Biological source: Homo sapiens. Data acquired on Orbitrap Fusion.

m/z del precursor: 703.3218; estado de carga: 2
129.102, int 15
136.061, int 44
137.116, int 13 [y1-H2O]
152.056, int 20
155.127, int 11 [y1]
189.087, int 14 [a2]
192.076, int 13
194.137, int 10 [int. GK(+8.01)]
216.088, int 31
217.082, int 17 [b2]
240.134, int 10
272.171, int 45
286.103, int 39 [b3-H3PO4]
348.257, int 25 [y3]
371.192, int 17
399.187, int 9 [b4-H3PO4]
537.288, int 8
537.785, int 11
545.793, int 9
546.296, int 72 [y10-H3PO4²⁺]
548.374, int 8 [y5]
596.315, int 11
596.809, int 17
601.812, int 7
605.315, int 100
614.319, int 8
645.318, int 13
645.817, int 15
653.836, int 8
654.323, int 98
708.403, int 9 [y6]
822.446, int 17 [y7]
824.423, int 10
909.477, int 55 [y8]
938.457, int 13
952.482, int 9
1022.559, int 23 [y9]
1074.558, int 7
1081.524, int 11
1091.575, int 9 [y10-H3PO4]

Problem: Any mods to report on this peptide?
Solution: Yes: phosphorylation on S3, carbamidomethylation on C7, a heavy SILAC label on K11 and a heavy SILAC label on K12.

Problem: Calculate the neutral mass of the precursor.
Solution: 1404.629 Da, calculated as (m/z − 1.00728) × 2.

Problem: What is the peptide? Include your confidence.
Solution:
* SES(+79.97)LSNC(+57.02)SIGK(+8.01)K(+8.01) (secure, 98%)

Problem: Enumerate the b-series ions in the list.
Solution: b2.

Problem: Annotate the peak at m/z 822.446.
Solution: m/z 822.446 is y7: the last 7 residues (NCSIGKK), charge 1+.

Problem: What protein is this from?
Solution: Ankyrin repeat and SAM domain-containing protein 1A (ANKS1A, Q92625), residues 645 to 656.

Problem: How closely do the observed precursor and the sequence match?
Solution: The mass error is 0.0 ppm, as the calculated m/z is 703.3218.